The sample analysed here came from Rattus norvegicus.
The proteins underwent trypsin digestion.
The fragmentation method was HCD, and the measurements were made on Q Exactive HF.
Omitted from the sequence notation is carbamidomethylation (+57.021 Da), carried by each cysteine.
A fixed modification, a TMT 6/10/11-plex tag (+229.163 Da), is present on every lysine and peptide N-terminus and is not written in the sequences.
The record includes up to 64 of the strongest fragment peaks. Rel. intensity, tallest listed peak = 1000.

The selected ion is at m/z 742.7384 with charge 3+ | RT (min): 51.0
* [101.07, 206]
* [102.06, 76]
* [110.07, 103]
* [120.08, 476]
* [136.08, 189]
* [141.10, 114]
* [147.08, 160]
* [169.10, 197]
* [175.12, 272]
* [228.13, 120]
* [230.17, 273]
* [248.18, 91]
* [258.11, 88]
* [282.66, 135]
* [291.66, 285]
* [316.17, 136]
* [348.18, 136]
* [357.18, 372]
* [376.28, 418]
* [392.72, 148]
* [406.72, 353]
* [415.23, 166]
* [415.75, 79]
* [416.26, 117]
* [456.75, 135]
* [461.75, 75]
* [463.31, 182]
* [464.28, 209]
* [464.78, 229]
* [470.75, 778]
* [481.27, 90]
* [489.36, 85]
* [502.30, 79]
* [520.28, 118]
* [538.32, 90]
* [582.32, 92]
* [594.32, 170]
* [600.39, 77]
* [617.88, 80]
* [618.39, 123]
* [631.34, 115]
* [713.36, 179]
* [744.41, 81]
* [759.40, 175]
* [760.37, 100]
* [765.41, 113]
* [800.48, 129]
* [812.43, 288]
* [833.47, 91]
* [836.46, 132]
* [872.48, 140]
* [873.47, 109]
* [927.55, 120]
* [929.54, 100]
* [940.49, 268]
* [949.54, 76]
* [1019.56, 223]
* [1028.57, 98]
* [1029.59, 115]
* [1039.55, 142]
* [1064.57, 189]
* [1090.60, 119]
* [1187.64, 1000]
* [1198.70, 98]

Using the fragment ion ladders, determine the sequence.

For the precursor at m/z 742.7384 in charge state 3+, the neutral mass is 2225.193 Da.

y series from the C-terminal end, starting value H2O + H+ (19.018):
y1 175.12: +156.10 = R
y ion 502.30: +327.18 = an unassigned stretch
y ion 631.34: +129.04 = E
y ion 759.40: +128.06 = Q
y ion 872.48: +113.08 = L/I
y ion 1019.56: +147.08 = F
y ion 1090.60: +71.04 = A
y ion 1187.64: +97.04 = P
Delta mass, final y ion to intact peptide (MH+): 1038.56 = an unassigned stretch

Start at 1.007 (a proton) and follow the b series from the N-terminus:
b2 481.27: +480.26 = a gap, perhaps H + N, after taking off the terminal +229.16
b3 582.32: +101.05 = T
b4 713.36: +131.04 = M
b5 812.43: +99.07 = V
b6 940.49: +128.06 = Q
b7 1039.55: +99.06 = V

These steps get as far as {480.26}TMVQVPAFLQE{327.18}R, leaving the gaps open. L stands for leucine or isoleucine, which have the same mass.

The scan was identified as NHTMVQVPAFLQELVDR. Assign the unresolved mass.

- [TMT6plex]-NH: calculated 480.265, observed 480.26
- LVD: calculated 327.179, observed 327.18
Whole peptide: calculated 2225.183 Da, measured 2225.193.

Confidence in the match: firm
Ion assignments: y10 (1187.64), b6(2+) (470.75), imm. F (120.08), b4(2+) (357.18), b5(2+) (406.72), b5 (812.43), b3(2+) (291.66), whole tag (230.17), y1 (175.12), b6 (940.49), y8 (1019.56), imm. Q (101.07), PA internal (169.10), b4 (713.36), y6 (759.40), y10(2+) (594.32), VPAF internal (415.23), b7 (1039.55), y7 (872.48), b4-18(2+) (348.18), PAF internal (316.17), b3-18(2+) (282.66), VQ internal (228.13), y9 (1090.60), b7(2+) (520.28), y5 (631.34), PA-28 internal (141.10), y15(2+) (873.47), imm. H (110.07), b3 (582.32), b2 (481.27), QE internal (258.11), y4 (502.30), imm. E (102.06), b6-18(2+) (461.75)
Likely co-fragmented peptide: LGSIAEIDLGVPPPIM[Oxidation]K (3+, m/z 742.11): y1 (376.28), b4 (600.39), b6 (800.48), y6 (927.55), b10 (1198.70)